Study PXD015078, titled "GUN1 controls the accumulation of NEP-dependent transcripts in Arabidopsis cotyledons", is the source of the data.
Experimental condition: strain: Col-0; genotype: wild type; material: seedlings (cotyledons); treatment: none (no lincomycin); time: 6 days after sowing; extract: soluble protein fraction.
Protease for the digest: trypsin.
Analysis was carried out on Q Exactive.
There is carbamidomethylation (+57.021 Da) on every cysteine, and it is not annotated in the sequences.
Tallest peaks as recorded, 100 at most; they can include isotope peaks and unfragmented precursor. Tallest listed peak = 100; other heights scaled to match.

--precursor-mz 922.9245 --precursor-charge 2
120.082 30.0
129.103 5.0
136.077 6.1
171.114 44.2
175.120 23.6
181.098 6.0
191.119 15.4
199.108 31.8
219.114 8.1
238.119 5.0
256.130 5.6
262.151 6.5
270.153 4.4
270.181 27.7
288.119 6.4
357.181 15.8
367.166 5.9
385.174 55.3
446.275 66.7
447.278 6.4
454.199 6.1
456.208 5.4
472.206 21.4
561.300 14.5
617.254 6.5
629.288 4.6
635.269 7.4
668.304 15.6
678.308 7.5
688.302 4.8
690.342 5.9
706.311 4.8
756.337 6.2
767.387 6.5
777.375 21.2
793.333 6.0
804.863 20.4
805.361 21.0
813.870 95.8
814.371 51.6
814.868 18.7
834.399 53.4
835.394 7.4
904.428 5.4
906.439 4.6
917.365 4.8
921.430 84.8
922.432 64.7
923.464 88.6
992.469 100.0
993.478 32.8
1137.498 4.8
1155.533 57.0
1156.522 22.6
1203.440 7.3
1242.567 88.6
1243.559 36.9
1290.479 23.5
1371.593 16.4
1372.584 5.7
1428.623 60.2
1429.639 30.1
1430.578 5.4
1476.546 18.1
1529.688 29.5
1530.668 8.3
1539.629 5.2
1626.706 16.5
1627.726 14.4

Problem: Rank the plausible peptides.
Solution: FAPTGESYASGSEDGTIR (0.99)

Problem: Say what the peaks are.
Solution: y1 = 175.120, y4 = 446.275, y5 = 561.300, y6 = 690.342, y7 = 777.375, y8 = 834.399, y10 = 992.469, y11 = 1155.533, y12 = 1242.567, y13 = 1371.593, y14 = 1428.623, y15 = 1529.688, y16^2 = 813.870, b2 = 219.114, y14-NH3^2 = 706.311, y15-H2O^2 = 756.337, y16-H2O^2 = 804.863, b12-H2O = 1137.498, b16-H2O = 1539.629, a2 = 191.119, int. PT-CO = 171.114, int. PT-H2O = 181.098, int. PT = 199.108, int. PTG-H2O = 238.119, int. PTG = 256.130, int. TGE = 288.119, int. PTGE = 385.174, int. PTGES = 472.206, int. PTGESY = 635.269, immonium F = 120.082, immonium Y = 136.077, y4 isotope = 447.278, y16-H2O^2 isotope = 805.361, y16^2 isotope = 814.371, y16^2 2nd isotope = 814.868, y10 isotope = 993.478

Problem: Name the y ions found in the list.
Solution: y1, y4, y5, y6, y7, y8, y10, y11, y12, y13, y14, y15 and y16.

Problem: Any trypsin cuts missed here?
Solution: None present.

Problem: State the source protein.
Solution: Serine-threonine kinase receptor-associated protein (At3g15610, A0A384KUR2), residues 278 to 295; the same sequence is also encoded elsewhere (other genes: 1).

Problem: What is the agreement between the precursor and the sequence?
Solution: Calculation gives m/z 922.9185, hence an error of +6.5 ppm.